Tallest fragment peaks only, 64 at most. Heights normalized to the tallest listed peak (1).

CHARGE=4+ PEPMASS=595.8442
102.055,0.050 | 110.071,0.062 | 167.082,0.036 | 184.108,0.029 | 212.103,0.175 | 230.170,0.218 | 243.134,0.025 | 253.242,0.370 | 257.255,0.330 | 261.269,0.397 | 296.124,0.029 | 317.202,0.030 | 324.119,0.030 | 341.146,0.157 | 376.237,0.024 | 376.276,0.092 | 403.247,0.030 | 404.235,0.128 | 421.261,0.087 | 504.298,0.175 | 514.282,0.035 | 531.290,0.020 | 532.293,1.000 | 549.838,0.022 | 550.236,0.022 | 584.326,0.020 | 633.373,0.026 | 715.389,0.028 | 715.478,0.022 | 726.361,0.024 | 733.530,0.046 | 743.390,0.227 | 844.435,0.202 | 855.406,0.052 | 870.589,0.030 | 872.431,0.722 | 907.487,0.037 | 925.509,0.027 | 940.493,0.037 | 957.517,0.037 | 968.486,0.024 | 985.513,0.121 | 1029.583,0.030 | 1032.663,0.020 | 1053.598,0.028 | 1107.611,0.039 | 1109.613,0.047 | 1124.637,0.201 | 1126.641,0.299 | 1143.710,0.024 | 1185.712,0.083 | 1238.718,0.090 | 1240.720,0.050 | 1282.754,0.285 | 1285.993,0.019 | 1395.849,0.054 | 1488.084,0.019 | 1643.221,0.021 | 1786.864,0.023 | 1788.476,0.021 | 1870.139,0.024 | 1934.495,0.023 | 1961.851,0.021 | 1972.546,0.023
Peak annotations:
mz,ion
102.06,Imm-E
110.07,Imm-H
184.11,internal PN-CO
212.10,internal PN
230.17,cleaved tag
243.13,internal EI
317.20,b(1)
341.15,internal PNE
376.24,a(2)
376.28,y(1)
404.24,b(2)
504.30,a(3)
514.28,b(3)-H2O
532.29,b(3)
549.84,y(5)²⁺
550.24,internal PSNNH
633.37,y(7)-NH3²⁺
715.39,a(5)
726.36,b(5)-NH3
733.53,y(2)
743.39,b(5)
844.44,a(6)
855.41,b(6)-NH3
870.59,y(3)
872.43,b(6)
957.52,a(7)
968.49,b(7)-NH3
985.51,b(7)
1185.71,y(6)
1282.75,y(7)
1395.85,y(8)
Shortlist:
* (+229.16)-SSQPNEILPSNNHK(+229.16)K(+229.16) (99%)
Elemental formula: C95[13C]12H177N26[15N]3O31 | Calculated monoisotopic mass: 2379.3479 Da | Mass error: -0.1 ppm | Bond coverage: 12 of 14 | Protein: SCP domain-containing protein (MGAL_10B029064, A0A8B6EJQ6) | Species: Mytilus galloprovincialis | Neutral mass: 2379.348 Da | Order not fixed by the main ion series: P4-N5

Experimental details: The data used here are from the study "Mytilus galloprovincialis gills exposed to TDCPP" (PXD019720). Origin (species): Mytilus galloprovincialis. Conditions of this sample: run type: fraction series; material: gills; mixed conditions: control, solvent control (acetone) and TDCPP 10 µg/L at 7 and 28 days; extract: high pH reversed-phase peptide fraction; fraction: fraction 7. For digestion, trypsin was used. Spectra from LTQ Orbitrap Elite.